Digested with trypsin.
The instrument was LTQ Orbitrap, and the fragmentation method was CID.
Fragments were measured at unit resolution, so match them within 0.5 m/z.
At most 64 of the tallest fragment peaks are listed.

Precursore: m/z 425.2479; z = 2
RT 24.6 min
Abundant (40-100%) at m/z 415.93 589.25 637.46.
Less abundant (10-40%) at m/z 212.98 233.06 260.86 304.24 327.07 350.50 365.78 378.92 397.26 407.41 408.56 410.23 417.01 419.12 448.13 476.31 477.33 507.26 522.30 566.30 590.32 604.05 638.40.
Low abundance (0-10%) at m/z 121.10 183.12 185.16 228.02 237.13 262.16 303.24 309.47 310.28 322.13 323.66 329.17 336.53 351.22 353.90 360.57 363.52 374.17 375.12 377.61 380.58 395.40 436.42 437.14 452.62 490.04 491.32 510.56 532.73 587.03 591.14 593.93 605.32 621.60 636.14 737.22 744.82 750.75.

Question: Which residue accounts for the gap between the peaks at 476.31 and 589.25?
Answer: Spacing 112.94 -> leucine or isoleucine (L/I), residue mass 113.08.

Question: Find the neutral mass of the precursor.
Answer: By the relation M = (m/z − 1.00728) × 2, M is 848.481 Da.

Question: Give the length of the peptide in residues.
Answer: 8 residues long.

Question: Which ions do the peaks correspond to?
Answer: 476.31 y5; 589.25 y6; 374.17 b3; 233.06 a2; 260.86 y3 or b2; 415.93 parent-H2O(2+); 590.32 y6+i

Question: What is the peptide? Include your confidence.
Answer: IFITNGGK
How sure: 0.90
Close rivals: nothing close

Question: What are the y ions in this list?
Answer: y5 and y6.

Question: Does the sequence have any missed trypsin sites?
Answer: No site was missed.

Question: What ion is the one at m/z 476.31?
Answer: Ion: y5. m/z: 476.31. Corresponds to the last 5 residues (TNGGK), charge 1+.

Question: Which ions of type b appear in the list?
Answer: b3.